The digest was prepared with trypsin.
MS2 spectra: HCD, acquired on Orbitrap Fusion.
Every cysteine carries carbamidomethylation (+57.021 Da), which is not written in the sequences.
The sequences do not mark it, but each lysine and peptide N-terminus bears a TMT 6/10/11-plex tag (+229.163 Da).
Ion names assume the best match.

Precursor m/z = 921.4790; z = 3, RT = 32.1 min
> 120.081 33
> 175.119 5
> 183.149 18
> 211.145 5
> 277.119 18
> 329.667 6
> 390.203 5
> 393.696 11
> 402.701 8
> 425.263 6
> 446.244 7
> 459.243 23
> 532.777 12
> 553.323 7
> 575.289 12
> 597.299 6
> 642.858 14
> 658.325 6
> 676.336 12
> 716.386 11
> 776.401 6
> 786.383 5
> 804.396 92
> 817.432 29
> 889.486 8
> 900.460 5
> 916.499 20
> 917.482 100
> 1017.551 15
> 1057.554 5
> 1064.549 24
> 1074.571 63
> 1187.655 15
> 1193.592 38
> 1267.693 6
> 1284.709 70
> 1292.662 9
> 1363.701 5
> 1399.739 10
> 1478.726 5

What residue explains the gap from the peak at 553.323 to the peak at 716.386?
Measured gap 163.063 versus residue mass 163.063: a match to tyrosine (Y).

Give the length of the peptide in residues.
Length: 22 residues.

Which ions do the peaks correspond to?
175.119 = y1 +R; 425.263 = y3 +HL; 553.323 = y4 +Q; 716.386 = y5 +Y; 817.432 = y6 +T; 916.499 = y7 +V; 1017.551 = y8 +T; 1074.571 = y9 +G; 1187.655 = y10 +I; 1284.709 = y11 +P; 642.858 = y11++; 1399.739 = y12 +D; 446.244 = b2 +TD; 575.289 = b3 +E; 676.336 = b4 +T; 804.396 = b5 +Q; 917.482 = b6 +L; 1064.549 = b7 +F; 1193.592 = b8 +E; 1292.662 = b9 +V; 1363.701 = b10 +A; 1478.726 = b11 +D; 1057.554 = y9-NH3; 1267.693 = y11-NH3; 658.325 = b4-H2O; 786.383 = b5-H2O; 900.460 = b6-NH3; 776.401 = a5; 889.486 = a6; 183.149 = internal PI-CO; 211.145 = internal PI; 277.119 = internal FE; 390.203 = internal LFE; 120.081 = imm. F

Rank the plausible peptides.
TDETQLFEVADPIGTVTYQHLR [very strong]

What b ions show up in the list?
b2, b3, b4, b5, b6, b7, b8, b9, b10 and b11.

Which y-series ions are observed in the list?
y1, y3, y4, y5, y6, y7, y8, y9, y10, y11 and y12.

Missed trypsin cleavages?
No missed cleavages.

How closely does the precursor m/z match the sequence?
Taking 921.4781 as the calculated m/z, the error equals +0.9 ppm.